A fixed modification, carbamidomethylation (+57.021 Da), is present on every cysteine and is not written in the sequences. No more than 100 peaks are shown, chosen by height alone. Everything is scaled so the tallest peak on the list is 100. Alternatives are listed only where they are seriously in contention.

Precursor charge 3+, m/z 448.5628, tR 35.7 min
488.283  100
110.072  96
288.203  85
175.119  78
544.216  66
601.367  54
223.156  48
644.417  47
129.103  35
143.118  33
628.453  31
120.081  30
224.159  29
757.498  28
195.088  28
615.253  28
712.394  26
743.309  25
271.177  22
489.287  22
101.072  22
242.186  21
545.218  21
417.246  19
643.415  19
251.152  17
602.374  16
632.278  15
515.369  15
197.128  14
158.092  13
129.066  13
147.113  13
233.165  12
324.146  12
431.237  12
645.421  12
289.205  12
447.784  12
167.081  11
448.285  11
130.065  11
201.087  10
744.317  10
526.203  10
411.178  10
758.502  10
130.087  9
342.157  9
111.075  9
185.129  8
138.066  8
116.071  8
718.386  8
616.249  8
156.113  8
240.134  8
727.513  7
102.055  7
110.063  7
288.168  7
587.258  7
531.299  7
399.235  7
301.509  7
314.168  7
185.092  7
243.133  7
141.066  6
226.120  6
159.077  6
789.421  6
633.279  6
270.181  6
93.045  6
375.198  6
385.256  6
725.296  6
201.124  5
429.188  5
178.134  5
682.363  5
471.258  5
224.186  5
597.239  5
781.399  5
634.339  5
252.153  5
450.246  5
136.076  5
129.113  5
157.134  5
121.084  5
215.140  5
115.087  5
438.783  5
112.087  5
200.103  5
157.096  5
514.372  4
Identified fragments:
imm. Q: 101.072
imm. E: 102.055
imm. H: 110.072
imm. H iso1: 111.075
imm. R-NH3: 112.087
imm. F: 120.081
imm. F iso1: 121.084
imm. R: 129.113
int. IA-CO: 157.134
y1-NH3: 158.092
y1: 175.119
int. IA: 185.129
b2: 195.088
int. AQ: 200.103
int. AE: 201.087
int. EI-CO: 215.140
int. EI: 243.133
y2-NH3: 271.177
y2: 288.203
y2 iso1: 289.205
b3-H2O: 324.146
b3: 342.157
y3-H2O: 399.235
b4-H2O: 411.178
y3: 417.246
b4: 429.188
y4-NH3: 471.258
y4: 488.283
y4 iso1: 489.287
b5-H2O: 526.203
b5: 544.216
b5 iso1: 545.218
a6: 587.258
b6-H2O: 597.239
y5: 601.367
y5 iso1: 602.374
b6: 615.253
y6-NH3: 712.394
b7-H2O: 725.296
b7: 743.309
b7 iso1: 744.317
Best candidate: HGFSDAQIAEIR
How sure: near certain
Alternative assignments: none
Modified residues: none
Formula: C58H90N18O19
Calculated mass: 1342.6630 Da
Mass error: +2.7 ppm
Explained intensity: 57%
Backbone bonds with an ion: 10 of 11
Protein match: Carbamoyl phosphate synthase large chain (carB, A0ABY6I2E7)
Residues: 495-506
Species: Streptomyces peucetius
Precursor neutral mass: 1342.667 Da

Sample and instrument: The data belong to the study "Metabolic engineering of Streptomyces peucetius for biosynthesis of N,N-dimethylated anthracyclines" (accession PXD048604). The origin of the sample is Streptomyces peucetius subsp. caesius. The proteins had been digested by trypsin. Which instrument and fragmentation? Q Exactive HF and HCD.